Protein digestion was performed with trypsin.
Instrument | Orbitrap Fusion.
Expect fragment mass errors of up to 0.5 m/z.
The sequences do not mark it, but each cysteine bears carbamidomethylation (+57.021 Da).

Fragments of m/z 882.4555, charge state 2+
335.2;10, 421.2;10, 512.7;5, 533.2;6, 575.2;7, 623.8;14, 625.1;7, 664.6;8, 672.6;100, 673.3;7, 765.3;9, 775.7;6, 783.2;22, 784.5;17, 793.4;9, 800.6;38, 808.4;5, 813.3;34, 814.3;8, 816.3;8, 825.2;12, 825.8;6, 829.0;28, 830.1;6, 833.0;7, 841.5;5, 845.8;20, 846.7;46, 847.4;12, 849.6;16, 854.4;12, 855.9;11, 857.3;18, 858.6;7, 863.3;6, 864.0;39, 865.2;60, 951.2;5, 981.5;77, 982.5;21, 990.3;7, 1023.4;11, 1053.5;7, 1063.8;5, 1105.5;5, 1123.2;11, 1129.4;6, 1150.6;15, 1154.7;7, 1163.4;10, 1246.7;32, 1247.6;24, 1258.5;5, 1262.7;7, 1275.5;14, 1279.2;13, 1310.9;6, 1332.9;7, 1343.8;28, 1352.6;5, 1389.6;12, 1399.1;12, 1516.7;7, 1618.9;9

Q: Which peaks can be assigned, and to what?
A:
- 813.3: y7
- 981.5: y9
- 575.2: y11^2
- 1246.7: y12
- 623.8: y12^2
- 1343.8: y13
- 672.6: y13^2
- 846.7: y16^2
- 421.2: b4
- 783.2: b8
- 951.2: b10
- 1275.5: b13
- 1516.7: b15
- 765.3: b8-18
- 863.3: b9-17
- 1258.5: b13-17
- 814.3: y7 13C
- 982.5: y9 13C
- 1247.6: y12 13C

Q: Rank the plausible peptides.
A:
- ADM[+15.9949]SPPPAPAPQVLQTK | high, 99%

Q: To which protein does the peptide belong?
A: AAA+ ATPase domain-containing protein (KP509_14G083900, A0A8T2T9V3), residues 86 to 102.

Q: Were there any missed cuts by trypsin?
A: None were missed.

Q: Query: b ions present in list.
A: b4, b8, b10, b13 and b15.

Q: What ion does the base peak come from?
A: What appears at m/z 672.6 is y13^2, namely the last 13 residues (PPPAPAPQVLQTK), charge 2+.